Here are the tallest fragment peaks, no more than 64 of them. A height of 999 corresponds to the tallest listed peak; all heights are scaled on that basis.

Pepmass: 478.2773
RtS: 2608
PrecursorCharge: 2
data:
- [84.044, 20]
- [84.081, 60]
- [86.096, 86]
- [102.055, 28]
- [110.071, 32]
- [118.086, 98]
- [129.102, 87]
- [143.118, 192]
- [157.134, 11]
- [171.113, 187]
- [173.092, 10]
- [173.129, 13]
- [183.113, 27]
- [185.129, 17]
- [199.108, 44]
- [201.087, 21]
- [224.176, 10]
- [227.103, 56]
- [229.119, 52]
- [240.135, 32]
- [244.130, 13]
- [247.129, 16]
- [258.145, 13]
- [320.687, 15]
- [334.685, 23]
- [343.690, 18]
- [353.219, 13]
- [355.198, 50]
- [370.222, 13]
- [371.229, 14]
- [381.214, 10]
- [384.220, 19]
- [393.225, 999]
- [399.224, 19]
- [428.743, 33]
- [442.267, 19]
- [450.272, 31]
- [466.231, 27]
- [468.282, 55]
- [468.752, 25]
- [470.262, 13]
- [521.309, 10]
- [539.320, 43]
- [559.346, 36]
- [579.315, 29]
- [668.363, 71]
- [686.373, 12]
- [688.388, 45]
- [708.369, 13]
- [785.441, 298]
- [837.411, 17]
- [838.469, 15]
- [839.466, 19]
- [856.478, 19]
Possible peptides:
- VAPEKLAEV, 99%
Molecular formula: C43H74N10O14
Mass error: +1.5 ppm
Explained intensity: 85%
Bond coverage: 6 of 8
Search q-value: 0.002
Protein: Coiled-coil domain-containing protein 106 (CCDC106, Q9BWC9)
Taxon: Homo sapiens
Annotated peaks: 118.09 y1, 247.13 y2, 559.35 y5, 688.39 y6, 785.44 y7, 393.23 y7++, 856.48 y8, 428.74 y8++, 171.11 b2, 838.47 b8, 229.12 y2-H2O, 384.22 y7-H2O++, 143.12 a2, 157.13 int LA-CO, 173.09 int AE-CO, 185.13 int LA, 199.11 int PE-CO, 201.09 int AE, 227.10 int PE, 240.14 int EK-H2O, 258.15 int EK, 353.22 int EKL-H2O, 355.20 int PEK, 371.23 int EKL, 442.27 int EKLA, 468.28 int PEKL, 539.32 int PEKLA, 668.36 int PEKLAE, 84.04 imm E-H2O, 84.08 imm K-NH3, 86.10 imm L/I, 102.06 imm E

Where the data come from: Sample: Homo sapiens. The study characterises the HLA class I immunopeptidome of an Ewing sarcoma cell line expressing HLA-A*02:01 to find presented epitopes of the tumour-associated antigen LOXHD1. Cells were analysed before and after interferon gamma exposure, and the eluted peptides were fractionated into pools before LC-MS. Conditions of this sample: run type: fraction series; strain: SK-N-MC expressing HLA-A*02:01; material: cells; health: Ewing sarcoma; treatment: interferon gamma; dose: 100 IU/mL; time: 24 h; extract: HLA class I peptides (bb7.2 immunoprecipitation); fraction: 5. The experiment did not involve protease digestion of the sample. Spectra were acquired by HCD fragmentation; the instrument was Orbitrap Fusion.